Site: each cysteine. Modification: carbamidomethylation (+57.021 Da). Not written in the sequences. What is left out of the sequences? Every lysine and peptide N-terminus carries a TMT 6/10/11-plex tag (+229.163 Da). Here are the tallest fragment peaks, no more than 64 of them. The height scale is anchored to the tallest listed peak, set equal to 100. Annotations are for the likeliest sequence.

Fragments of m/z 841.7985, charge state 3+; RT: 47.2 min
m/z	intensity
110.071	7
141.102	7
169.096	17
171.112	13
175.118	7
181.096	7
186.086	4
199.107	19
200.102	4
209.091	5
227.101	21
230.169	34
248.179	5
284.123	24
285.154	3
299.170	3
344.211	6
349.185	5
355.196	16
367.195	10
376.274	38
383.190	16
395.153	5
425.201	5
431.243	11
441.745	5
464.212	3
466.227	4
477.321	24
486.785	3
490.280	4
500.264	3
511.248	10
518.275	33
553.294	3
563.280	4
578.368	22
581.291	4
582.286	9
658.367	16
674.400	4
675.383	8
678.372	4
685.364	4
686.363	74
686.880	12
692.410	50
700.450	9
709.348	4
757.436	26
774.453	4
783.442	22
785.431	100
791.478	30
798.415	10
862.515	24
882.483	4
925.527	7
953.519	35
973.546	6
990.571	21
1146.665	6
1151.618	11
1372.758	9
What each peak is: 376.274 (y1), 477.321 (y2), 578.368 (y3), 692.410 (y4), 791.478 (y5), 862.515 (y6), 990.571 (y7), 1146.665 (y9), 1372.758 (y11), 686.880 (y11^2), 344.211 (b1), 431.243 (b2), 518.275 (b3), 686.363 (b5), 785.431 (b6), 882.483 (b7), 953.519 (b8), 1151.618 (b10), 674.400 (y4-H2O), 675.383 (y4-NH3), 774.453 (y5-NH3), 973.546 (y7-NH3), 486.785 (y7-H2O^2), 678.372 (y11-NH3^2), 500.264 (b3-H2O), 490.280 (a3), 658.367 (a5), 757.436 (a6), 925.527 (a8), 141.102 (int PA-CO), 169.096 (int PA), 171.112 (int AV), 181.096 (int PT-H2O), 199.107 (int PT), 200.102 (int QA), 209.091 (int PE-H2O), 227.101 (int PE), 284.123 (int PEG), 285.154 (int GVQ), 299.170 (int VQA), 355.196 (int SPAV), 367.195 (int PAPT), 383.190 (int PEGV), 425.201 (int PTPE), 511.248 (int PEGVQ), 581.291 (int PTPEGV), 582.286 (int PEGVQA), 230.169 (tag ion)
Assignment: NSSPAVPAPTPEGVQAVNTTK (0.99)
Calculated mass: 2522.3746 Da
Matched intensity: 89%
Backbone bonds with an ion: 16 of 20
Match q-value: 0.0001
From protein: Treacle protein (Tcof1, O08784)
Neutral mass: 2522.374 Da

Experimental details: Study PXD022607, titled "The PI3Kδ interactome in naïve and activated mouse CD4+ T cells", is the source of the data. Source organism: Mus musculus. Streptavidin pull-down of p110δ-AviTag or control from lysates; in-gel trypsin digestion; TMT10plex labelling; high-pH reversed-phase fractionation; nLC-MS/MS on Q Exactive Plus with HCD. Recorded for this sample: material: CD4+ T cell blasts; extract: streptavidin affinity purification; mixed: p110δ-AviTag vs control pull-down, unstimulated vs TCR-stimulated. Protease for the digest: trypsin. The instrument was Q Exactive Plus, and the fragmentation method was HCD.